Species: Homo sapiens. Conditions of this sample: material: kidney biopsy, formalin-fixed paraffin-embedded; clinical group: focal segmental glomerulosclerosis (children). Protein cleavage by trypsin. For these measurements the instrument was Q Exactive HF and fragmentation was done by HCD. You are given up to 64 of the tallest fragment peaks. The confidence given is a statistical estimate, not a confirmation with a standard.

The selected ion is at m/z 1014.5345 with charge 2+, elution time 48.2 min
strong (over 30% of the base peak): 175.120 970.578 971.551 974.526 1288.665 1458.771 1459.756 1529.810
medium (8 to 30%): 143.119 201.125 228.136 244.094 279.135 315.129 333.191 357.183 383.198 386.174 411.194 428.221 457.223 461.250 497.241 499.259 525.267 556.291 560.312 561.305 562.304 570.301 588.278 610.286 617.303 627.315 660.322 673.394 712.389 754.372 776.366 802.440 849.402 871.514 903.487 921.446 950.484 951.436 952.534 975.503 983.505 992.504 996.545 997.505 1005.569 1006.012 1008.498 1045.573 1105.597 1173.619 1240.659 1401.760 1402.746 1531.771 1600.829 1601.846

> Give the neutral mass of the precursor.
2027.054 Da. Working: subtract the proton mass 1.00728 from the m/z, then multiply by 2.

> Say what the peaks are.
- 175.120: y1
- 228.136: b2
- 244.094: internal NE
- 333.191: y3
- 357.183: b3
- 411.194: b4-NH3
- 428.221: b4
- 461.250: y4
- 499.259: b5
- 560.312: y5
- 570.301: b6
- 610.286: b7-NH3
- 627.315: b7
- 673.394: y6
- 802.440: y7
- 903.487: y8
- 974.526: y9
- 983.505: b10
- 1006.012: prec-NH3^2+
- 1045.573: y10
- 1173.619: y11
- 1288.665: y12
- 1401.760: y13
- 1458.771: y14
- 1529.810: y15
- 1600.829: y16

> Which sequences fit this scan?
LNEAAAGLN[+0.9840]QAATELVQASR - 95%; alternatively LNEAAAGLNQ[+0.9840]AATELVQASR - 5%
Positional isomers that this scan does not fully resolve.

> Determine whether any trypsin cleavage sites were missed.
No site was missed.

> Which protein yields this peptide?
Talin-1 (TLN1, Q9Y490), residues 1242 to 1261.

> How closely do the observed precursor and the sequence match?
The deviation from the calculated m/z of 1014.5214 is +12.9 ppm.

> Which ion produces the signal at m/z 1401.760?
The signal at m/z 1401.760 corresponds to y13, namely the last 13 residues (LNQAATELVQASR), charge 1+.